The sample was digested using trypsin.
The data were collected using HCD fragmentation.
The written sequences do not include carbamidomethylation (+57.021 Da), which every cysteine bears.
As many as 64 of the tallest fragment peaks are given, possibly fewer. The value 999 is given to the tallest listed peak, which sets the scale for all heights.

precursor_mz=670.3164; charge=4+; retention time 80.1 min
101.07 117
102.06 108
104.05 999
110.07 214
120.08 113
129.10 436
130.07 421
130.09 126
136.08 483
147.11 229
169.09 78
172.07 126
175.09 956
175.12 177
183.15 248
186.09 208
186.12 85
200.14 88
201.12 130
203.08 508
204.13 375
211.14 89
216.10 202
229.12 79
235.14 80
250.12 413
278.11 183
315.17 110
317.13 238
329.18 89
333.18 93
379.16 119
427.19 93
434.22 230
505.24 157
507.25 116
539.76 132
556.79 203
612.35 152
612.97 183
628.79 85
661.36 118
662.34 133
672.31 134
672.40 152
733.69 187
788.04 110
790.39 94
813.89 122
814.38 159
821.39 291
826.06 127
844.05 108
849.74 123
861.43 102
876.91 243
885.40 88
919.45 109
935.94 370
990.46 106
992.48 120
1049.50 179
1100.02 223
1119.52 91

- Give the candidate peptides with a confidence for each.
  MANYTNLTQGAKEHEEAENITEGK (secure, 99%)

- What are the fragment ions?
  y1 147.11
y2 204.13
y3 333.18
y4 434.22
y6 661.36
y7 790.39
y8 861.43
y9 990.46
y10 1119.52
y11^2 628.79
y13^3 505.24
y15^2 821.39
y16^2 885.40
y17^2 935.94
y18^2 992.48
y19^2 1049.50
y20^2 1100.02
y20^3 733.69
y21^3 788.04
y22^3 826.06
y23^3 849.74
b2 203.08
b3 317.13
y1-18 129.10
y1-17 130.09
y2-18 186.12
y3-18 315.17
y16-17^2 876.91
a2 175.09
internal AN 186.09
internal AK 200.14
internal TN 216.10
internal NY-28 250.12
internal NY 278.11
internal TNL 329.18
internal NYT 379.16
imm. Q 101.07
imm. E 102.06
imm. M 104.05
imm. H 110.07
imm. Y 136.08

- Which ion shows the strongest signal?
  Identity of m/z 104.05: imm. M - the immonium ion of methionine.

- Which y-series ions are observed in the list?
  y1, y2, y3, y4, y6, y7, y8, y9, y10, y11, y13, y15, y16, y17, y18, y19, y20, y21, y22 and y23.

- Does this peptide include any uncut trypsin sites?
  Uncut after K12; total 1.

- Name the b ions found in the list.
  b2 and b3.